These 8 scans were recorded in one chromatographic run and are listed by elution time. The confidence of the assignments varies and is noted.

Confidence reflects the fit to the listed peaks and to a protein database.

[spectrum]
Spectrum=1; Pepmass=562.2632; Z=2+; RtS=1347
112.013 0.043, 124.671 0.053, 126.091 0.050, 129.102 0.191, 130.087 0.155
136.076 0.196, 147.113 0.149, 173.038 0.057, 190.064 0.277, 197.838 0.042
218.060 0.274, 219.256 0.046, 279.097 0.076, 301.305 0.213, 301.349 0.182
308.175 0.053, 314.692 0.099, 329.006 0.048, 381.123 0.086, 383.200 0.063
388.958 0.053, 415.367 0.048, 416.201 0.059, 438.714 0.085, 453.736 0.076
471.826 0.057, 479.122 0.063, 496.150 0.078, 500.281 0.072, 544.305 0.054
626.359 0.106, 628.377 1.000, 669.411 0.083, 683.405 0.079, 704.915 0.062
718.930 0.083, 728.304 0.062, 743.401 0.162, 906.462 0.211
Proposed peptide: NCYDPERVK (high, 98%)
Stretches of unproven order: N1-C2, P5-V8
Fragment ions: 628.377 = y5 | 190.064 = a2 | 218.060 = b2 | 906.462 = y7 | 136.076 = Y immonium | 129.102 = y1-H2O | 743.401 = y6 | 130.087 = y1-NH3 | 147.113 = y1 | 314.692 = y5²⁺ | 381.123 = b3 | 496.150 = b4 | 279.097 = internal YD | 453.736 = y7²⁺ | 479.122 = b4-NH3 | 383.200 = internal PER

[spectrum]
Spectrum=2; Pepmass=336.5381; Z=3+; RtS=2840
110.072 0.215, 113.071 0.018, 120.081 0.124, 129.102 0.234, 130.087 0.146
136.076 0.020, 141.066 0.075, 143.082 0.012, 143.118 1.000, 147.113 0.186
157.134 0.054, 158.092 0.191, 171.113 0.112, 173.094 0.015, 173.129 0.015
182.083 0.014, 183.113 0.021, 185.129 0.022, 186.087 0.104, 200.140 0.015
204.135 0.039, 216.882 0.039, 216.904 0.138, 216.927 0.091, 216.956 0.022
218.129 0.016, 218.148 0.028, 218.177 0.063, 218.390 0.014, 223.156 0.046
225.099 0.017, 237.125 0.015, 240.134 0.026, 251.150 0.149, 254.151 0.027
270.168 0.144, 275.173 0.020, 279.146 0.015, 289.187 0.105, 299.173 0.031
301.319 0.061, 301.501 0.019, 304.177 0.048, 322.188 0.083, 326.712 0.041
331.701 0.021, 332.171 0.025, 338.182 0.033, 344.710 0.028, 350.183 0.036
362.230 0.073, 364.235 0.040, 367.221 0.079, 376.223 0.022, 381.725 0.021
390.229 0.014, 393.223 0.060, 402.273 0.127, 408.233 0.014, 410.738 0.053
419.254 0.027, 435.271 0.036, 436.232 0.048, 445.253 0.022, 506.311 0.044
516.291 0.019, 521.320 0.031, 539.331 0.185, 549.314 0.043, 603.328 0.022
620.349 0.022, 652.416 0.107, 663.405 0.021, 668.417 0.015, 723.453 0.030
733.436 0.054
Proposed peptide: GLNALHLAAK (high, 99%)
Protein's organism: Mus musculus
Stretches of unproven order: G1-L2
Fragment ions: 143.118 = a2 | 129.102 = y1-H2O | 110.072 = H immonium | 158.092 = internal NA-CO | 147.113 = y1 | 539.331 = y5 | 251.150 = internal LH | 130.087 = y1-NH3 | 270.168 = y5²⁺ | 402.273 = y4 | 171.113 = b2 | 652.416 = y6 | 289.187 = y3 | 186.087 = internal NA | 322.188 = internal ALH | 362.230 = y7²⁺ | 393.223 = internal HLAA | 157.134 = internal AL-CO | 410.738 = y8-NH3²⁺ | 436.232 = internal NALH | 223.156 = internal LH-CO | 326.712 = y6²⁺ | 364.235 = internal LHL | 435.271 = internal ALHL | 338.182 = b4-H2O | 299.173 = internal LNA | 723.453 = y7 | 218.148 = y2 | 419.254 = y8²⁺ | 185.129 = internal AL | 200.140 = y2-H2O | 143.082 = internal AA

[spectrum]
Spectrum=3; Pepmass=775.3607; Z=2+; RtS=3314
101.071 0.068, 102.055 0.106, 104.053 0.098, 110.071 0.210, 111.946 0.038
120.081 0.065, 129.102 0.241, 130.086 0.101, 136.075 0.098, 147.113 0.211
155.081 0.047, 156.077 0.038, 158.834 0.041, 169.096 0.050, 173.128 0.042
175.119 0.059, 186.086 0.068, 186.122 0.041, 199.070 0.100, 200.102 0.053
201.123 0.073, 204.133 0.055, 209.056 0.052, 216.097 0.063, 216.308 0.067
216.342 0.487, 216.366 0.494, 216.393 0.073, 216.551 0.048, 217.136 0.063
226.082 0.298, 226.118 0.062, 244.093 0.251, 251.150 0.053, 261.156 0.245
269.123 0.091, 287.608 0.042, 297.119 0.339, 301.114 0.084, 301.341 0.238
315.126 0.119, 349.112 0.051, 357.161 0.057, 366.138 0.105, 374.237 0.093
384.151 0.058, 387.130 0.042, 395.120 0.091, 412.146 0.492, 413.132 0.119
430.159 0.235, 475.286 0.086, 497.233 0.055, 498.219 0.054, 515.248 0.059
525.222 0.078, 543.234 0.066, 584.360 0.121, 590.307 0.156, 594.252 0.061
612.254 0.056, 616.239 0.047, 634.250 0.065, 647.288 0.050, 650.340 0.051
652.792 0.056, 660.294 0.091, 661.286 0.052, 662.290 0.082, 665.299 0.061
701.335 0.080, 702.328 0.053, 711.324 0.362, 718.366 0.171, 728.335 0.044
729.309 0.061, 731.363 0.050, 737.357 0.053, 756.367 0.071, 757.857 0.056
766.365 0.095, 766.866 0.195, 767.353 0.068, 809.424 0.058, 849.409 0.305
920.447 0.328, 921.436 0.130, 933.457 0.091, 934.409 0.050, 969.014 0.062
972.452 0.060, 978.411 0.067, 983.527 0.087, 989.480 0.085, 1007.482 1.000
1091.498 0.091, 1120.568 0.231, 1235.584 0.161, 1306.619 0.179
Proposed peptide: Q[+0.9840]NADISAMQDTINK (medium, 80%); or QN[+0.9840]ADISAMQDTINK (very low, 20%)
Protein's organism: Mus musculus
Fragment ions, taking the likeliest candidate: 1007.482 = y9 | 412.146 = b4-H2O | 297.119 = b3-H2O | 920.447 = y8 | 849.409 = y7 | 226.082 = b2-H2O | 244.093 = b2 | 261.156 = y2 | 129.102 = y1-H2O | 430.159 = b4 | 1120.568 = y10 | 147.113 = y1 | 1306.619 = y12 | 718.366 = y6 | 1235.584 = y11 | 590.307 = y5 | 413.132 = b4-NH3 | 315.126 = b3 | 102.055 = a1 | 130.086 = y1-NH3 | 104.053 = M immonium | 766.365 = precursor-H2O²⁺ | 374.237 = y3 | 475.286 = y4 | 989.480 = y9-H2O | 301.114 = internal NAD | 701.335 = y6-NH3 | 525.222 = b5-H2O | 201.123 = internal IS | 101.071 = Q immonium | 186.086 = internal NA | 543.234 = b5 | 216.097 = a2 | 612.254 = b6-H2O | 702.328 = y13-NH3²⁺ | 173.128 = internal IS-CO

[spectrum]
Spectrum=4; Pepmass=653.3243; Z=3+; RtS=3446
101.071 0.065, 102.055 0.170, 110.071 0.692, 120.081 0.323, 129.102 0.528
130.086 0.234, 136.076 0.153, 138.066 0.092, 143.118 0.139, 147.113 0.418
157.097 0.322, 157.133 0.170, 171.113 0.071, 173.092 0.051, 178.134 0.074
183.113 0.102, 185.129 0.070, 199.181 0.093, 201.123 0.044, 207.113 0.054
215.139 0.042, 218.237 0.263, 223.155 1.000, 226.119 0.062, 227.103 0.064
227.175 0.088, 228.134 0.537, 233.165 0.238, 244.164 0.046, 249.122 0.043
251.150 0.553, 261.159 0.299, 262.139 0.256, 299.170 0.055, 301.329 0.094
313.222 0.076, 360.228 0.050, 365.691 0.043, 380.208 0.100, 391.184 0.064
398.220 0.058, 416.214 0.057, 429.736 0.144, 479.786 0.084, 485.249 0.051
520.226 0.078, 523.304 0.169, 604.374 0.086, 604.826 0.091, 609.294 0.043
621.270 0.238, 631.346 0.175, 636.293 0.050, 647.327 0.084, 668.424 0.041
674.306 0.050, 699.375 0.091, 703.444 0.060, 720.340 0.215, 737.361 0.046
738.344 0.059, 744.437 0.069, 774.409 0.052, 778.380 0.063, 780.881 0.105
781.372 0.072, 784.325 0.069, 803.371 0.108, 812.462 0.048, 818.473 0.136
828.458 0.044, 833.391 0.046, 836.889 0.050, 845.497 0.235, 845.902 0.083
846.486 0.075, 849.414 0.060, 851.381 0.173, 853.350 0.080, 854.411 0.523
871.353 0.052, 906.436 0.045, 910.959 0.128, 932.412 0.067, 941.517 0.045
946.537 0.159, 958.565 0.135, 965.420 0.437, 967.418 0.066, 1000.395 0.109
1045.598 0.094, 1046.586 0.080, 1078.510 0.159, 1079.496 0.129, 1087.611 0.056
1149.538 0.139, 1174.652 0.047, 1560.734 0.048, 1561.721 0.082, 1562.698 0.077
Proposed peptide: HIFSDD[-18.0106]SSELTIRNVDK (very low, 35%); or HIFSD[-18.0106]DSSELTIRNVDK (very low, 35%); or HIFSDDS[-18.0106]SELTIRNVDK (very low, 10%)
Protein's organism: Mus musculus
Fragment ions, taking the likeliest candidate: 223.155 = a2 | 110.071 = H immonium | 251.150 = b2 | 129.102 = y1-H2O | 854.411 = y15²⁺ | 147.113 = y1 | 120.081 = F immonium | 261.159 = internal IF | 262.139 = y2 | 233.165 = internal IF-CO | 130.086 = y1-NH3 | 631.346 = y5 | 102.055 = E immonium | 958.565 = y8 | 910.959 = y16²⁺ | 1000.395 = b9 | 780.881 = y14²⁺ | 380.208 = b3-H2O | 479.786 = y8²⁺ | 647.327 = precursor-H2O³⁺ | 845.902 = y15-NH3²⁺ | 853.350 = b8-H2O | 784.325 = b7 | 744.437 = y6 | 398.220 = b3 | 1087.611 = y9 | 871.353 = b8 | 485.249 = b4 | 1560.734 = y14 | 1174.652 = y10 | 737.361 = y13²⁺ | 906.436 = b16²⁺ | 828.458 = y7-NH3 | 215.139 = internal LT

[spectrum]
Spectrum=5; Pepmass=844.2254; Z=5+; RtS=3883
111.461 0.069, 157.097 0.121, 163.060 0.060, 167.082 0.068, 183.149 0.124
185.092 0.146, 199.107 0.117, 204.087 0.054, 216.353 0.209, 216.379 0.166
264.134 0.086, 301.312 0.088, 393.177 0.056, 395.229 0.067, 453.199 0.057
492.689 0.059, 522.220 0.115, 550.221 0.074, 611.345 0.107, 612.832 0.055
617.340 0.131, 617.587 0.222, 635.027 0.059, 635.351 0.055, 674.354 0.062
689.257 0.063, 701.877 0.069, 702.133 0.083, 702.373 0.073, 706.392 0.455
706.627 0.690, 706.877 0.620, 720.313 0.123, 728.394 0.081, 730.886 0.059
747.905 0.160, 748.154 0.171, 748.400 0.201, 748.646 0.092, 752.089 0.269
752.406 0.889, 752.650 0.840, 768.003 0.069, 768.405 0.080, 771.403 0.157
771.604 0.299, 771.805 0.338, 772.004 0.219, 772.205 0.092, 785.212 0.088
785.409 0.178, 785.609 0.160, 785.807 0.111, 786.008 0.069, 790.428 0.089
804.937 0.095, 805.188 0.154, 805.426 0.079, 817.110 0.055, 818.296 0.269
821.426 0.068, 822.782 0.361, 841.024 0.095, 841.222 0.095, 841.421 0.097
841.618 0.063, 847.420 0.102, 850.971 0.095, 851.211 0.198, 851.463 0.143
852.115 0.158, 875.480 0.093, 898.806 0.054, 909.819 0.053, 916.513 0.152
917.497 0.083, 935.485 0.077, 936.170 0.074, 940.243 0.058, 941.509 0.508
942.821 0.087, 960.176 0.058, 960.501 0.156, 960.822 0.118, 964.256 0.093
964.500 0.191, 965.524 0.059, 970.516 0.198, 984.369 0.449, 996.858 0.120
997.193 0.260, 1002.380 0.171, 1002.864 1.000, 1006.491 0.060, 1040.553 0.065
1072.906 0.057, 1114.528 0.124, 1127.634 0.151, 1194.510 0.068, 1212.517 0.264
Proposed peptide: TPS[+79.9663]PPEEPSPLPSPTASPNHTLAPASPAPVRPRSPSQTRK (low, 60%); or T[+79.9663]PSPPEEPSPLPSPTASPNHTLAPASPAPVRPRSPSQTRK (very low, 5%)
Fragment ions, taking the likeliest candidate: 984.369 = b9-H2O | 752.089 = y21³⁺ | 818.296 = b7 | 1212.517 = b11 | 1002.380 = b9 | 916.513 = y17²⁺ | 1127.634 = y21²⁺ | 851.463 = y24³⁺ | 1114.528 = b11-H3PO4 | 720.313 = b7-H3PO4 | 199.107 = b2 | 611.345 = y17³⁺ | 1194.510 = b11-H2O | 689.257 = b6 | 635.027 = y18³⁺

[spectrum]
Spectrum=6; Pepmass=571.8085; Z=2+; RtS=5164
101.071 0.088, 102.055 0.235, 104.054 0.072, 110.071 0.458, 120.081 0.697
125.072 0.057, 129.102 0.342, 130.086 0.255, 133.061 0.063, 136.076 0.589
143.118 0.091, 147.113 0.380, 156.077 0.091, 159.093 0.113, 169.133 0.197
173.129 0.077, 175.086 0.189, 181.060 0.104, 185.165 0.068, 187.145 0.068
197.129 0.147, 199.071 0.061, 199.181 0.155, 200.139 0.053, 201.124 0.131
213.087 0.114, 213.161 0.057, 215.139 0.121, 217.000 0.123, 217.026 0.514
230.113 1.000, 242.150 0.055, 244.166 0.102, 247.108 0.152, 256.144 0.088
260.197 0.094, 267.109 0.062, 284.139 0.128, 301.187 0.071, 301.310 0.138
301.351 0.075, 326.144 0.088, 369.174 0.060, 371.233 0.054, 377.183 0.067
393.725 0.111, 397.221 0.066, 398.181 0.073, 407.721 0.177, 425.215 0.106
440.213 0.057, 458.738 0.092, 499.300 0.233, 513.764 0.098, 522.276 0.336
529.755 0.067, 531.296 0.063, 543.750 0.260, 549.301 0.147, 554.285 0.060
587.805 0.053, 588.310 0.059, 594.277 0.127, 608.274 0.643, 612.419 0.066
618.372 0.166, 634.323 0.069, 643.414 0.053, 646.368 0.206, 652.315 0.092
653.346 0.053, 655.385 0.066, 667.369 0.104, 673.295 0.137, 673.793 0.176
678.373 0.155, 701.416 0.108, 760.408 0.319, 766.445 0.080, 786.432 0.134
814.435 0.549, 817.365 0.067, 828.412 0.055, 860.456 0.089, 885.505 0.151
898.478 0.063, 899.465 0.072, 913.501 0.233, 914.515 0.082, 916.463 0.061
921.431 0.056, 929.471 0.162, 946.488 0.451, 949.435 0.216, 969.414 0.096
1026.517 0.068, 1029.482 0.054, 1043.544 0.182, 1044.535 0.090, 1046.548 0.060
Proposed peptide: VPWNRLFPN (high, 99%)
Protein's organism: Mus musculus
Stretches of unproven order: none
Fragment ions: 230.113 = y2 | 120.081 = F immonium | 814.435 = internal PWNRLF | 946.488 = y7 | 522.276 = y8²⁺ | 760.408 = y6 | 913.501 = b7 | 646.368 = y5 | 169.133 = a2 | 1043.544 = y8 | 929.471 = y7-NH3 | 885.505 = a7 | 197.129 = b2 | 213.087 = y2-NH3 | 159.093 = W immonium | 667.369 = internal PWNRL | 513.764 = y8-NH3²⁺ | 766.445 = b6 | 398.181 = internal PWN | 1026.517 = y8-NH3 | 377.183 = y3 | 133.061 = y1 | 554.285 = internal PWNR | 653.346 = b5

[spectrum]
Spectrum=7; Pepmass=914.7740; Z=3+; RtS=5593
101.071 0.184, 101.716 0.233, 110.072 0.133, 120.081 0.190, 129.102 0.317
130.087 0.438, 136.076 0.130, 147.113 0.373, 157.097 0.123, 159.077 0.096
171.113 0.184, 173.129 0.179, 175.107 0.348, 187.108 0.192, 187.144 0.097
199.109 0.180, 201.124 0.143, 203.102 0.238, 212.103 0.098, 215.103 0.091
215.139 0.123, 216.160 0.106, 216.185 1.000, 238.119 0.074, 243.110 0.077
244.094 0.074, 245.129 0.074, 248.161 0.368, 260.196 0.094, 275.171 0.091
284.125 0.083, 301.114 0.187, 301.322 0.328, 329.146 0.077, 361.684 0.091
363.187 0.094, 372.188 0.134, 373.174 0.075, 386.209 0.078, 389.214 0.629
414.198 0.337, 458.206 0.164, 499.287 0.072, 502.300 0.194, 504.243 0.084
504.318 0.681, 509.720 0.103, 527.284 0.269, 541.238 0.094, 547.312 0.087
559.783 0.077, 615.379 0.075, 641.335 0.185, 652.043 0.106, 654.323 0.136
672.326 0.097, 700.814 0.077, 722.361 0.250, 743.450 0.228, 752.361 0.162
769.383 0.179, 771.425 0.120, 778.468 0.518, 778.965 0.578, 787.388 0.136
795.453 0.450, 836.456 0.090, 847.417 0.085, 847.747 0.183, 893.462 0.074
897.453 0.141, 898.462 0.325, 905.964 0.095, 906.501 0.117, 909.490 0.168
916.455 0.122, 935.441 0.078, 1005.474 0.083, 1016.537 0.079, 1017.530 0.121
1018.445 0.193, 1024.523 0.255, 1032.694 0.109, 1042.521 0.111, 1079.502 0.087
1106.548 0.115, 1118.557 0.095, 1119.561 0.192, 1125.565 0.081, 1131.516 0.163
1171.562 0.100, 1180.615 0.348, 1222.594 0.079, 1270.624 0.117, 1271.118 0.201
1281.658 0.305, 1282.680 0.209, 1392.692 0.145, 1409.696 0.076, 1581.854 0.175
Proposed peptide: TTPTGW[+15.9949]TLDQCIQTGVDNPGHPFIK (very low, 35%)
Fragment ions: 504.318 = y4 | 795.453 = y7 | 130.087 = y1-NH3 | 147.113 = y1 | 175.107 = a2 | 1180.615 = y11 | 129.102 = y1-H2O | 1281.658 = y12 | 1024.523 = y9 | 203.102 = b2 | 1271.118 = y23²⁺ 13C | 120.081 = F immonium | 641.335 = y12²⁺ | 101.071 = Q immonium | 847.747 = y23³⁺ 13C | 909.490 = y8 | 458.206 = internal PTGW[+15.9949] | 1392.692 = y13-NH3 | 110.072 = H immonium | 1270.624 = y23²⁺ | 1106.548 = y10-NH3 | 1171.562 = y21²⁺ | 260.196 = y2 | 847.417 = y23³⁺ | 504.243 = y9-NH3²⁺ | 329.146 = internal VDN | 1409.696 = y13 | 373.174 = internal TGVD

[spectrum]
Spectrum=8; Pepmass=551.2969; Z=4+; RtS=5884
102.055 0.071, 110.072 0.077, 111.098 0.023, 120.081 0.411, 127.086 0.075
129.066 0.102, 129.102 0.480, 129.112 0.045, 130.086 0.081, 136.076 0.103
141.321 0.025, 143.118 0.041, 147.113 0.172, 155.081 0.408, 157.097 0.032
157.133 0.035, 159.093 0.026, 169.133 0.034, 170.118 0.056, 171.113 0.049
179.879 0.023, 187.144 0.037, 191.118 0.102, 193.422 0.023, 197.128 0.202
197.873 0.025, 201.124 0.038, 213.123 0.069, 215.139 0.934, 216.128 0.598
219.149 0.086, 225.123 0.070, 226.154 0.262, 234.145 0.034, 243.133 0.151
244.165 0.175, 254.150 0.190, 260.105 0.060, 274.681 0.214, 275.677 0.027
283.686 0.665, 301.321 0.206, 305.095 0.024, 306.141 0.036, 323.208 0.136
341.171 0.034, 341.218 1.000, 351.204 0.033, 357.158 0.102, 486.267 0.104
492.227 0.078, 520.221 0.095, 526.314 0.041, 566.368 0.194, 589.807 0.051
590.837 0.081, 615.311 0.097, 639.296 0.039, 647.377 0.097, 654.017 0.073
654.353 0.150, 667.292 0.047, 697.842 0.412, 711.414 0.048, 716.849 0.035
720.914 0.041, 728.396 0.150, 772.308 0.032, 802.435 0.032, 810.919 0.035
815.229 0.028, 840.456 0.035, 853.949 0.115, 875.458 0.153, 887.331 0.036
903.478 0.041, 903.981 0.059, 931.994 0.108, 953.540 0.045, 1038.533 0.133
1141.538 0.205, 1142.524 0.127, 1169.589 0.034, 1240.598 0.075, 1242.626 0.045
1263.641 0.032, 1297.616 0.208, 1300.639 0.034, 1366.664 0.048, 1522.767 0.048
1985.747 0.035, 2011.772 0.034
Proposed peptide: EIPGVCYFLELRTDPKPPK (high, 99%)
Protein's organism: Mus musculus
Stretches of unproven order: E1-I2, C6-Y7, L11-D14, P15-K16
Fragment ions: 341.218 = y3 | 215.139 = a2 | 283.686 = y5²⁺ | 129.102 = y1-H2O | 120.081 = F immonium | 155.081 = internal PG | 226.154 = y2-H2O | 566.368 = y5 | 254.150 = internal PGV | 244.165 = y2 | 147.113 = y1 | 243.133 = b2 | 654.353 = y17³⁺ 13C | 323.208 = y3-H2O | 853.949 = y14²⁺ | 931.994 = y16²⁺ | 486.267 = internal LRTD | 136.076 = Y immonium | 357.158 = internal PGVC | 647.377 = y11²⁺ | 520.221 = internal PGVCY | 590.837 = y10²⁺ | 130.086 = y1-NH3 | 127.086 = internal PG-CO | 654.017 = y17³⁺ | 102.055 = a1 | 225.123 = b2-H2O | 260.105 = internal GVC | 903.981 = y15²⁺ 13C | 171.113 = y3²⁺ | 667.292 = internal PGVCYF | 129.112 = R immonium | 720.914 = y12²⁺ | 903.478 = y15²⁺ | 526.314 = y9²⁺ | 157.097 = internal GV

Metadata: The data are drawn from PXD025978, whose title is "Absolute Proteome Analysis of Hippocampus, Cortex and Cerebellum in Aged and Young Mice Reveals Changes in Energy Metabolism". The sample was taken from Mus musculus. Conditions of this sample: strain: C57BL/10J; extract: SDS lysate, MED FASP LysC and trypsin digest. The digest was prepared with trypsin. Recorded with HCD fragmentation (instrument: Q Exactive HF).